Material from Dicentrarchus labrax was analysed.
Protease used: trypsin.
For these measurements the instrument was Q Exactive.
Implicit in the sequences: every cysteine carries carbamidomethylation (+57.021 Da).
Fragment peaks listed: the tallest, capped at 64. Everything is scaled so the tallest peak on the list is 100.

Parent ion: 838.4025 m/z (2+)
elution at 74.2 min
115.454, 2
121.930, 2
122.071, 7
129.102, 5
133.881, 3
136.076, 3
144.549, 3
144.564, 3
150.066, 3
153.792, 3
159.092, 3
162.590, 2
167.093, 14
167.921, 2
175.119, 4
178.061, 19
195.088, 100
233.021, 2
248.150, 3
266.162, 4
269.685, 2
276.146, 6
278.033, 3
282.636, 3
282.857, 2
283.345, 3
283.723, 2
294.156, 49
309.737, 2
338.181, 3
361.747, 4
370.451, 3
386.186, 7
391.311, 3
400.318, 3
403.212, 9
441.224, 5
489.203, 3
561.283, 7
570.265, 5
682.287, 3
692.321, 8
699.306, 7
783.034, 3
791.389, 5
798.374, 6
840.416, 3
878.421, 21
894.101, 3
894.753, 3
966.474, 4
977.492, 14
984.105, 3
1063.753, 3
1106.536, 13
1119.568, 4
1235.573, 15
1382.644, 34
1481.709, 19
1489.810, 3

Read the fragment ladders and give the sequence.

The precursor's neutral mass is 1674.790 Da, given m/z 838.4025 and charge 2+.

Reading the y ions from the C-terminus, with water plus a proton (19.018) as the start:
y1 175.119: +156.101 = R
y3 403.212: +228.093 = maybe D + L/I, or E + V, or M + P, or N + N; order not shown
y5 561.283: +158.071 = maybe A + S, or G + T; order not shown
y6 692.321: +131.038 = M
y7 791.389: +99.068 = V
y8 878.421: +87.032 = S
y9 977.492: +99.071 = V
y10 1106.536: +129.044 = E
y11 1235.573: +129.037 = E
y12 1382.644: +147.071 = F
y13 1481.709: +99.065 = V
Subtracting the last y ion from MH+: 194.09 = maybe G + H, or P + P; order not shown

b-ion ladder, read starting at the N-terminus, from a single proton (1.007):
b2 195.088: +194.081 = maybe G + H; order not shown
b3 294.156: +99.068 = V
b4 441.224: +147.068 = F
b5 570.265: +129.041 = E
b6 699.306: +129.041 = E
b7 798.374: +99.068 = V

Putting the steps together: [194.081 Da]VFEEVSVM[158.071 Da][228.093 Da]R. This is not a full sequence.

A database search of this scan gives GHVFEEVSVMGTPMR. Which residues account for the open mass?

GH weighs 194.080, for the gap of 194.081.
GT weighs 158.069, for the gap of 158.071.
PM weighs 228.093, for the gap of 228.093.
Peptide mass: 1674.786 Da (calculated).

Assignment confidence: 99%
Labelled peaks: 195.088 -> b2 | 294.156 -> b3 | 1382.644 -> y12 | 878.421 -> y8 | 1481.709 -> y13 | 1235.573 -> y11 | 977.492 -> y9 | 167.093 -> a2 | 1106.536 -> y10 | 403.212 -> y3 | 692.321 -> y6 | 561.283 -> y5 | 386.186 -> y3-NH3 | 699.306 -> b6 | 276.146 -> b3-H2O | 798.374 -> b7 | 570.265 -> b5 | 441.224 -> b4 | 791.389 -> y7 | 175.119 -> y1 | 966.474 -> b9-H2O | 266.162 -> a3